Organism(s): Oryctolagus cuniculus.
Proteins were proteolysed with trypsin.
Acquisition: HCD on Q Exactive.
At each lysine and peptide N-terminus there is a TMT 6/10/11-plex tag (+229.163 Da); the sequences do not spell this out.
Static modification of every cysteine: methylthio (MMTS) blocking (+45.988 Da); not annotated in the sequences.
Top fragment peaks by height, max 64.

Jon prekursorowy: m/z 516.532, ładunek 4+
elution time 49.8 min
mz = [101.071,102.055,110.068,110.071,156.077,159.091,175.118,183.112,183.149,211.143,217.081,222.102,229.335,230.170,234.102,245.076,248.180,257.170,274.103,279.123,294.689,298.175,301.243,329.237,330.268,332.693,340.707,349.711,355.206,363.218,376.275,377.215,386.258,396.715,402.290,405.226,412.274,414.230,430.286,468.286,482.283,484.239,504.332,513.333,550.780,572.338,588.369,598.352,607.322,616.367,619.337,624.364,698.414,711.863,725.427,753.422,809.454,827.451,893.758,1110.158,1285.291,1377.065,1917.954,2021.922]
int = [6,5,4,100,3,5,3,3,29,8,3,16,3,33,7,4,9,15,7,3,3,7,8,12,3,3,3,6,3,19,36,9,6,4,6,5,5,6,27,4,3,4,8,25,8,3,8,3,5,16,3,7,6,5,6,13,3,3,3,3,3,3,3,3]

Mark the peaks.
101.071 = immonium Q; 102.055 = immonium E; 110.071 = immonium H; 159.091 = immonium W; 183.149 = int PL-CO; 211.143 = int PL; 217.081 = int DE-CO; 230.170 = cleaved tag; 245.076 = int DE; 257.170 = y2^2; 274.103 = int SAD; 298.175 = int PLS; 301.243 = a1; 329.237 = b1; 349.711 = y4^2; 376.275 = y1; 377.215 = b4^2; 402.290 = a2; 405.226 = y5-H2O^2; 412.274 = b2-H2O; 414.230 = y5^2; 430.286 = b2; 482.283 = b6^2; 484.239 = int PLSAD; 513.333 = y2; 550.780 = y8^2; 588.369 = a3; 598.352 = b3-H2O; 607.322 = y9^2; 616.367 = b3; 624.364 = y3-NH3; 698.414 = y4; 711.863 = b11^2; 725.427 = a4; 753.422 = b4; 827.451 = y5

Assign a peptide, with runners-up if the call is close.
1. VTWHPLSADEGQHK - high

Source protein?
Collagen alpha-1(XIV) chain (COL14A1, G1T933), residues 642 to 655.

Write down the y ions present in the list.
y1, y2, y4, y5, y8 and y9.

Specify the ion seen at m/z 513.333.
The peak at m/z 513.333 belongs to y2, i.e. the last 2 residues (HK), charge 1+.

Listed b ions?
b1, b2, b3, b4, b6 and b11.